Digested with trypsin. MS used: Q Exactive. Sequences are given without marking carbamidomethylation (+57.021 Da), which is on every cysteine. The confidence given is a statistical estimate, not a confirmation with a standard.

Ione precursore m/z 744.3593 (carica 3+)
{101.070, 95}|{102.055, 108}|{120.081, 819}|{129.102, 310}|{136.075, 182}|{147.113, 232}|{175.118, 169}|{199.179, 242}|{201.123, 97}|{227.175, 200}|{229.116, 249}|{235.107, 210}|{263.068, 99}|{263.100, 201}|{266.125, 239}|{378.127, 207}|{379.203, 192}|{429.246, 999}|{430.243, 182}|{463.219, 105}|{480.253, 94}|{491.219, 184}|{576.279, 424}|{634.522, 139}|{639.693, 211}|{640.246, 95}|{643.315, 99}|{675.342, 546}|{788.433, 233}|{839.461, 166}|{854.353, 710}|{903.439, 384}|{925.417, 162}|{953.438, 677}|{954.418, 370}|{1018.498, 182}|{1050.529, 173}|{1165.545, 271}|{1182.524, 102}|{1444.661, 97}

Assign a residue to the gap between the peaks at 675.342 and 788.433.
Observed difference: 113.091. Matching residue: leucine or isoleucine (L/I). Residue mass: 113.084.

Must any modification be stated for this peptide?
Yes - oxidation on M17.

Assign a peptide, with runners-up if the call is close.
AGHITSDDGVLDFDIVM(+15.99)PNAK, probability 0.99

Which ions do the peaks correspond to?
429.25  y4
120.08  imm F
854.35  b9
953.44  b10
675.34  y6
576.28  y5
129.10  y1-H2O
1165.55  y10
229.12  int(LD)
266.13  b3
788.43  y7
147.11  y1
235.11  int(DF-CO)
378.13  int(DFD)
263.10  int(DF)
379.20  b4
1050.53  y9
839.46  y8-CH4SO
201.12  y2-NH3
101.07  a2
480.25  b5

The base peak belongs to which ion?
m/z 429.246 is labelled y4, which refers to the last 4 residues (PNAK), charge 1+.